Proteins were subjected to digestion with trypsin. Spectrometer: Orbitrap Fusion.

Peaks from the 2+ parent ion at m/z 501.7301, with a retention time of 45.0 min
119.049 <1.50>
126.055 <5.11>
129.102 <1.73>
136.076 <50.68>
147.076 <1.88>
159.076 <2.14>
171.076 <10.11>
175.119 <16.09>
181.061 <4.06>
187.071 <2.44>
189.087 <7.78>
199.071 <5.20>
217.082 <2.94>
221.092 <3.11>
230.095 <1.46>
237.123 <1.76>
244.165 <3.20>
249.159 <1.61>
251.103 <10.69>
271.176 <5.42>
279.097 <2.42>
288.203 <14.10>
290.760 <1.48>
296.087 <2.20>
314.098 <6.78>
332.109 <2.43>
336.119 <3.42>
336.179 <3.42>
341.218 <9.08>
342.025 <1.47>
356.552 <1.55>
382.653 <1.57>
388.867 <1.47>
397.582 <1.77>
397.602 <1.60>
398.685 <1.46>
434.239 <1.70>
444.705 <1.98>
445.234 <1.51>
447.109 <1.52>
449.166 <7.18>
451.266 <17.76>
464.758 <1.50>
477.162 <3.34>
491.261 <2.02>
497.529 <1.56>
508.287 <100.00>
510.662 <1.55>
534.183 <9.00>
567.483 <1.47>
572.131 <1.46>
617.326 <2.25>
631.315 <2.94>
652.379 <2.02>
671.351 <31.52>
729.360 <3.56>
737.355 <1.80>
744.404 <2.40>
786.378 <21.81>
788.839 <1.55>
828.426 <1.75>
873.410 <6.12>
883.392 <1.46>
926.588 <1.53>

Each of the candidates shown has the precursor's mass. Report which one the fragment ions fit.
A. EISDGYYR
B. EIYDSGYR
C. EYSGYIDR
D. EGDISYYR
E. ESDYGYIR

Choice E (ESDYGYIR).

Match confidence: almost certain, 99%
Matched peaks:
| m/z | ion |
|---|---|
| 175.12 | y1 |
| 288.20 | y2 |
| 451.27 | y3 |
| 508.29 | y4 |
| 671.35 | y5 |
| 336.18 | y5 2+ |
| 786.38 | y6 |
| 873.41 | y7 |
| 217.08 | b2 |
| 332.11 | b3 |
| 271.18 | y2-NH3 |
| 434.24 | y3-NH3 |
| 491.26 | y4-NH3 |
| 199.07 | b2-H2O |
| 314.10 | b3-H2O |
| 477.16 | b4-H2O |
| 534.18 | b5-H2O |
| 189.09 | a2 |
| 221.09 | internal YG |
| 251.10 | internal DY-CO |
| 279.10 | internal DY |
| 336.12 | internal DYG |
| 136.08 | Imm-Y |